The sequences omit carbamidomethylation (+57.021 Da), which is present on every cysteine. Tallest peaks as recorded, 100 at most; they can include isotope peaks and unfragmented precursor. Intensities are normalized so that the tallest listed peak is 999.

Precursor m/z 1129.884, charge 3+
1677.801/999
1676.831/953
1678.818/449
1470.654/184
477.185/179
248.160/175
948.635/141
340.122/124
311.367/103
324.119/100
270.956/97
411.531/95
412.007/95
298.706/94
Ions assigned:
| m/z | ion |
|---|---|
| 248.160 | y2 |
| 340.122 | b3 |
| 477.185 | b4 |
| 1470.654 | b14 |
| 1676.831 | y14 |
Assignment: DSHHAAQHGMELGVKIPTINTNYYSFLDTK - tentative
Observed mass: 3386.630 Da

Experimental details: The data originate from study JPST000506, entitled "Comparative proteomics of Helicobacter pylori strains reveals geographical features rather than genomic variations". Sample details: organism: Helicobacter pylori. Digestion was done with trypsin.